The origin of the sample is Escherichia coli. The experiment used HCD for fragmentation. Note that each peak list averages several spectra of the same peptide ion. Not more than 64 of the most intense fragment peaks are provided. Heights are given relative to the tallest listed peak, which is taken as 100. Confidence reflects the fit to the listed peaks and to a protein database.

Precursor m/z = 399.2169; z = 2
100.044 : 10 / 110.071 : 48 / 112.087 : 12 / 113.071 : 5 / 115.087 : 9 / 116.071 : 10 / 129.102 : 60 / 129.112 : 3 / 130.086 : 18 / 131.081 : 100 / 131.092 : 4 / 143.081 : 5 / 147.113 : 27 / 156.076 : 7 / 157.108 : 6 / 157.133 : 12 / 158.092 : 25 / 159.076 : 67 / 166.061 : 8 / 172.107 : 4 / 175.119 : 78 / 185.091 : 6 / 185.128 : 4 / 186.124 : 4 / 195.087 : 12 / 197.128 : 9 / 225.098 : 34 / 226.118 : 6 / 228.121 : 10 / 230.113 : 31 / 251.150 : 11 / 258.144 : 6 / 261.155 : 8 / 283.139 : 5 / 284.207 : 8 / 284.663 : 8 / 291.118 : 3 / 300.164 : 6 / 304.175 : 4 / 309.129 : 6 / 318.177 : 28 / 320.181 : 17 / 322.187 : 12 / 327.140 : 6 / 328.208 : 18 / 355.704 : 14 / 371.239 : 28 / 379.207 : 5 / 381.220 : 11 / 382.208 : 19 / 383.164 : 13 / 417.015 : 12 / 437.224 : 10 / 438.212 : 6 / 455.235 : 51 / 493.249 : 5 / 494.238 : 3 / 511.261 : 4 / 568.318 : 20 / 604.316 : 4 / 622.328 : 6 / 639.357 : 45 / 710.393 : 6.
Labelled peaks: 110.071 is imm. H; 115.087 is internal-AA-CO; 129.102 is y1-H2O; 130.086 is y1-NH3; 131.081 is a2; 131.092 is y1-NH3 isotope; 143.081 is internal-AA; 147.113 is y1; 157.133 is internal-AI-CO; 159.076 is b2; 185.128 is internal-AI; 195.087 is internal-HG; 228.121 is y4 2+; 230.113 is b3; 251.150 is internal-IH; 261.155 is y2; 284.663 is y5 2+; 300.164 is y3-H2O; 309.129 is internal-HGN; 318.177 is y3; 320.181 is y6 2+; 322.187 is internal-AIH; 355.704 is y7 2+; 379.207 is internal-AIHG; 437.224 is y4-H2O; 438.212 is y4-NH3; 455.235 is y4; 568.318 is y5; 622.328 is y6-NH3; 639.357 is y6; 710.393 is y7
Top hit: SAAIHGNK
Match probability: 99%
Mods: none | Monoisotopic mass: 796.4192 Da | Intensity explained: 64% | Cleavages seen: 7 of 7 | Species: Escherichia coli | Residues the ladder does not order: none